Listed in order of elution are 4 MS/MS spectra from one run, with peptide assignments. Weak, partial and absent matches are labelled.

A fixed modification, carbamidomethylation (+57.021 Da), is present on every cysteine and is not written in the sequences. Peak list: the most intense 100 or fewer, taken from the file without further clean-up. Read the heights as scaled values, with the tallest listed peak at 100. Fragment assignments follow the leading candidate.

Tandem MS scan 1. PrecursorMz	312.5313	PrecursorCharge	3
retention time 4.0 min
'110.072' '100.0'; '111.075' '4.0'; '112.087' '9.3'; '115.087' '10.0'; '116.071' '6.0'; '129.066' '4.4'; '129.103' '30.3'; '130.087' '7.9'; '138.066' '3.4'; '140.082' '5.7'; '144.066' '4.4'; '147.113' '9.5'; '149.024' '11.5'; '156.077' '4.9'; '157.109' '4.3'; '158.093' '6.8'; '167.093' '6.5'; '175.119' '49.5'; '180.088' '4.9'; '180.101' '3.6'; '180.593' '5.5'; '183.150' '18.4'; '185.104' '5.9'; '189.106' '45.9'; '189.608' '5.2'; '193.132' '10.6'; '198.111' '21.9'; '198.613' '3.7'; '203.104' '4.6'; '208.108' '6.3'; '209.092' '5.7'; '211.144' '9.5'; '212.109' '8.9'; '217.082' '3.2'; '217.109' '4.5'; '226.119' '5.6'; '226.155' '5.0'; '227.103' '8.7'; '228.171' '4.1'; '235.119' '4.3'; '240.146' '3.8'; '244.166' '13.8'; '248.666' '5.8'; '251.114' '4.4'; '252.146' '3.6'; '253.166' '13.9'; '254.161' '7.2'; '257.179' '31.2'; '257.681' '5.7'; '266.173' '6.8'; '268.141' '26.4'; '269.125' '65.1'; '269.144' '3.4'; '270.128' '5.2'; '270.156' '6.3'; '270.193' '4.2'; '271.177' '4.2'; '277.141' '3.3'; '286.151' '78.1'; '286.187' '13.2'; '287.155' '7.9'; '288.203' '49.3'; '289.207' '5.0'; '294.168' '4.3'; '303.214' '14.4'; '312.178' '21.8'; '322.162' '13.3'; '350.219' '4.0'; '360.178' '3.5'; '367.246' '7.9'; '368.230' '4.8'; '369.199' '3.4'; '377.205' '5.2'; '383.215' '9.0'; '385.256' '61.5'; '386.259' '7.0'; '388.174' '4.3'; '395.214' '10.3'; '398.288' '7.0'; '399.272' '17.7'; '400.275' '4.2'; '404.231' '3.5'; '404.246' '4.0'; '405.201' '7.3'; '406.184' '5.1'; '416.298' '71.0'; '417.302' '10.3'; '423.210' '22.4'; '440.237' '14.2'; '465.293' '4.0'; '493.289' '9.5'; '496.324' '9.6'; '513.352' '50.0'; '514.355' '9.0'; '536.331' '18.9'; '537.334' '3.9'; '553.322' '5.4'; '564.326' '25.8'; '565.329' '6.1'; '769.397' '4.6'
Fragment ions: 175.119: y1 +R, 440.237: y3 +HQ, 553.322: y4 +L, 157.109: y1-18, 158.093: y1-17, 286.151: y2-17, 423.210: y3-17, 212.109: y3-17^2+, 367.246: int RPL, 110.072: immonium H, 112.087: immonium R-17, 111.075: immonium H M+1, 287.155: y2-17 M+1
ID: KRPLHQR at M+1 (favoured)

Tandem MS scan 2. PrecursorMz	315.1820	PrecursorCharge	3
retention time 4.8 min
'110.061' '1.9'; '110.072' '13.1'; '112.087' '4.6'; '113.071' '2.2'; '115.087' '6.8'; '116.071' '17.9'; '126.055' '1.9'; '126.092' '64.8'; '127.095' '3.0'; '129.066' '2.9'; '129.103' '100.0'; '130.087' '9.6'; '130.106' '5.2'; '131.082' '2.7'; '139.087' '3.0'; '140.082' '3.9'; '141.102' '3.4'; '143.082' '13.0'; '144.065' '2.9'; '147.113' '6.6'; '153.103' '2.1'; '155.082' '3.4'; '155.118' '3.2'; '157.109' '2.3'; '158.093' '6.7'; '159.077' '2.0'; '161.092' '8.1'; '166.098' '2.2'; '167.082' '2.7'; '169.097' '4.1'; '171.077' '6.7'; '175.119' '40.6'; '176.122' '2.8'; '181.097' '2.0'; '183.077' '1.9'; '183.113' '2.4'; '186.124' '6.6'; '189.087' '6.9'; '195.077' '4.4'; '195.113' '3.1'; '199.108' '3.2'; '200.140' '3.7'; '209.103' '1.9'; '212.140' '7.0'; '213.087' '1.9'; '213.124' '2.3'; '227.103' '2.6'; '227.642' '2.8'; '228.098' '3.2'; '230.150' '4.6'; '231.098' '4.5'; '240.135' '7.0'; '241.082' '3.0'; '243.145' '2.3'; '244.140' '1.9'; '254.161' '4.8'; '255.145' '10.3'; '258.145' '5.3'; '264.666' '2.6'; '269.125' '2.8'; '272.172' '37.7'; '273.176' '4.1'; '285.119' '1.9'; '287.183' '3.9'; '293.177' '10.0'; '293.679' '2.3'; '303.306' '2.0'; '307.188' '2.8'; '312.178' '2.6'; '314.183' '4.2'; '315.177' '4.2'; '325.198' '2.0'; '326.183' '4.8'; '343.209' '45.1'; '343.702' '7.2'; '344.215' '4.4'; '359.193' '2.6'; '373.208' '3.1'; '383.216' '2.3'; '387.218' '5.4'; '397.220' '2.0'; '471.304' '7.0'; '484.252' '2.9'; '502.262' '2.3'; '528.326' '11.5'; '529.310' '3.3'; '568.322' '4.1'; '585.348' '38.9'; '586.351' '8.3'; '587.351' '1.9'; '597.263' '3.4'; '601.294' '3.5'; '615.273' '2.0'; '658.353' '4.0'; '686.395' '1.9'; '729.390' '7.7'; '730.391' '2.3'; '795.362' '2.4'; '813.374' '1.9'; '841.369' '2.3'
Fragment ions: 175.119: y1 +R, 272.172: y2 +P, 343.209: y3 +A, 471.304: y4 +K, 528.326: y5 +G, 264.666: y5^2+, 585.348: y6 +G, 293.177: y6^2+, 686.395: y7 +T, 343.702: y7^2+, 387.218: y8^2+ +S, 258.145: b2 +[Acetyl]-KS, 359.193: b3 +T, 157.109: y1-18, 158.093: y1-17, 254.161: y2-18, 255.145: y2-17, 325.198: y3-18, 326.183: y3-17, 227.642: y4-17^2+, 568.322: y6-17, 240.135: b2-18, 230.150: a2, 243.145: int GGK, 314.183: int GGKA, 112.087: immonium R-17, 176.122: y1 M+1, 273.176: y2 M+1, 293.679: y6^2+ M+1, 344.215: y3 M+1, 586.351: y6 M+1, 587.351: y6 M+2
ID: [Acetyl]-KSTGGKAPR (favoured); K[Acetyl]STGGKAPR (outside chance)

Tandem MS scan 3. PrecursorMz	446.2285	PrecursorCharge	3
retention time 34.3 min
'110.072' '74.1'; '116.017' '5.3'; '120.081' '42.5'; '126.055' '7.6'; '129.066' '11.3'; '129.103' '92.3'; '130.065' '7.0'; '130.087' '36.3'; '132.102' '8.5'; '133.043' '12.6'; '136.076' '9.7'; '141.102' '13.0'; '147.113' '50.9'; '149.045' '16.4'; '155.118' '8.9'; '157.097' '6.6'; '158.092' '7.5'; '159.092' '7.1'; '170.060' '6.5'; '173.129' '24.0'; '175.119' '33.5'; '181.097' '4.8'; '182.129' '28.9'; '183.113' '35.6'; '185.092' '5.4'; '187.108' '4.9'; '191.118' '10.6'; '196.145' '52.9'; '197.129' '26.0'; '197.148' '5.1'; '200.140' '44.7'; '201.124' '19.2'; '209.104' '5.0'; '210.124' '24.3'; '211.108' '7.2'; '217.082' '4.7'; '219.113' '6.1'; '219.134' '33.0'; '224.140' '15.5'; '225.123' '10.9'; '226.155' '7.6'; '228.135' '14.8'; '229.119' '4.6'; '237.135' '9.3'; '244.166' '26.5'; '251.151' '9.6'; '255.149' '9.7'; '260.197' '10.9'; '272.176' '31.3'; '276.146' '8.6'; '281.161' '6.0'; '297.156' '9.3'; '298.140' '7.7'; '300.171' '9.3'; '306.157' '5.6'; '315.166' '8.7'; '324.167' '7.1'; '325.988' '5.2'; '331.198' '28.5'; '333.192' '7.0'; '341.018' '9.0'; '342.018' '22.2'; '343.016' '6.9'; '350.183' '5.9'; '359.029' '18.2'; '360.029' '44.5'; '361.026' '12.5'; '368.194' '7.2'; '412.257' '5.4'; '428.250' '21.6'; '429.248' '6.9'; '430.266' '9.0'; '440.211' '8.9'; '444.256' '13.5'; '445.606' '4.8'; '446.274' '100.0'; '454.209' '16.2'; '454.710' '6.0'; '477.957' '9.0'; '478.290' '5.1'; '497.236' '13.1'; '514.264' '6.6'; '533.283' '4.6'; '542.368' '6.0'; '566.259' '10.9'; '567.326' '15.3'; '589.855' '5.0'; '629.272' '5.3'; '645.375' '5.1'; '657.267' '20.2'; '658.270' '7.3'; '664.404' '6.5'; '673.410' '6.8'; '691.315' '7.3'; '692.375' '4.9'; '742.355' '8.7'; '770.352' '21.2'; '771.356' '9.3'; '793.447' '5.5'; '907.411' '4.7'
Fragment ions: 147.113: y1 +K, 244.166: y2 +P, 331.198: y3 +S, 430.266: y4 +V, 567.326: y5 +H, 368.194: b4, 497.236: b5 +E, 657.267: b6 +C, 770.352: b7 +L, 907.411: b8 +H, 454.209: b8^2+, 129.103: y1-18, 130.087: y1-17, 226.155: y2-18, 157.097: y3-18^2+, 412.257: y4-18, 224.140: b2-18, 225.123: b2-17, 281.161: b3-18, 350.183: b4-18, 629.272: a6, 742.355: a7, 306.157: int HVS-18, 324.167: int HVS, 110.072: immonium H, 133.043: immonium C(cam), 454.710: b8^2+ M+1, 658.270: b6 M+1, 771.356: b7 M+1
ID: QLGS[Dehydrated]ECLHVSPK (favoured); QLGSE[Dehydrated]CLHVSPK (outside chance)

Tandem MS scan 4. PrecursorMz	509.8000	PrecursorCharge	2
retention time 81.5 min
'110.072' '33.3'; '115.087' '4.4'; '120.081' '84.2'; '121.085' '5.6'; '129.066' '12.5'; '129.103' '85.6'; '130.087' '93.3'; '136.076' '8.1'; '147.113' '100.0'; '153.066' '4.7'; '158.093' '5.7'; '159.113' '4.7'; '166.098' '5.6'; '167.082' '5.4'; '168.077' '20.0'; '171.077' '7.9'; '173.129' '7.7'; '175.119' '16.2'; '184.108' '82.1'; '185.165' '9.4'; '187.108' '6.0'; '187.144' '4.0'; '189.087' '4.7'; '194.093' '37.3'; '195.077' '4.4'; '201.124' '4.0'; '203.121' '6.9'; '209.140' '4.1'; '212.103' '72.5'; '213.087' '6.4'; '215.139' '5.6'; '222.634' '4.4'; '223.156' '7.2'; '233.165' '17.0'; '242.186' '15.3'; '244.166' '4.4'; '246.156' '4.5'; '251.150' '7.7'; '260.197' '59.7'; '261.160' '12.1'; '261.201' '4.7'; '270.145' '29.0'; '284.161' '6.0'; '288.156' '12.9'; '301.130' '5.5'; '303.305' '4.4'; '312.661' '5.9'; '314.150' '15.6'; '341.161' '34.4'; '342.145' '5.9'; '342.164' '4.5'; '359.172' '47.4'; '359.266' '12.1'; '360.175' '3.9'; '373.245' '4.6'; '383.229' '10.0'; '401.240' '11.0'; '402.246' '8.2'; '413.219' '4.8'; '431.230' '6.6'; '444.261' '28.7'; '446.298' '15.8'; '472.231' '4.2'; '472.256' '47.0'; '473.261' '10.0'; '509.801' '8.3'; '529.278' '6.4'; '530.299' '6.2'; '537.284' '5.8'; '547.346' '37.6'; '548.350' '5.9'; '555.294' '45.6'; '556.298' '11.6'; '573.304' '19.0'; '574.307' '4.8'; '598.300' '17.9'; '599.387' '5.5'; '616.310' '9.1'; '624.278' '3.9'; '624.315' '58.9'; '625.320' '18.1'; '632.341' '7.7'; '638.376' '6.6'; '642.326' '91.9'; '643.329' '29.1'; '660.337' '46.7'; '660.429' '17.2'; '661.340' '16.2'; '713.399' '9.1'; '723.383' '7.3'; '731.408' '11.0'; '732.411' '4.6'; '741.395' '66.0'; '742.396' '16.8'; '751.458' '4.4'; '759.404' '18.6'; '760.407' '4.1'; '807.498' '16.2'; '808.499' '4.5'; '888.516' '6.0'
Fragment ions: 147.113: y1 +K, 260.197: y2 +I, 359.266: y3 +V, 446.298: y4 +S, 547.346: y5 +T, 660.429: y6 +I, 807.498: y7 +F, 212.103: b2 +QT[Dehydrated], 359.172: b3 +F, 472.256: b4 +I, 573.304: b5 +T, 660.337: b6 +S, 759.404: b7 +V, 129.103: y1-18, 130.087: y1-17, 242.186: y2-18, 215.139: y4-17^2+, 194.093: b2-18, 195.077: b2-17, 341.161: b3-18, 342.145: b3-17, 555.294: b5-18, 642.326: b6-18, 741.395: b7-18, 184.108: a2, 444.261: a4, 632.341: a6, 731.408: a7, 509.801: prec^2+, 159.113: int SV-28, 171.077: int TS-18, 187.108: int SV, 189.087: int TS, 233.165: int FI-28, 261.160: int FI, 270.145: int TSV-18, 288.156: int TSV, 401.240: int ITSV, 120.081: immonium F, 121.085: immonium F M+1, 261.201: y2 M+1, 342.164: b3-18 M+1, 360.175: b3 M+1, 473.261: b4 M+1, 548.350: y5 M+1, 556.298: b5-18 M+1, 574.307: b5 M+1, 643.329: b6-18 M+1, 661.340: b6 M+1, 732.411: a7 M+1, 742.396: b7-18 M+1, 760.407: b7 M+1, 808.499: y7 M+1
ID: QT[Dehydrated]FITSVIK (probable)

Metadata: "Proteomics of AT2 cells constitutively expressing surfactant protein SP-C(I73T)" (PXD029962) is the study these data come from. This sample is of Mus musculus origin. Recorded for this sample: strain: C57BL/6J; material: isolated lung alveolar type 2 cells; genotype: wild type (WT/CreERT). Proteins were subjected to digestion with trypsin. MS instrument: Q Exactive HF | fragmentation: HCD.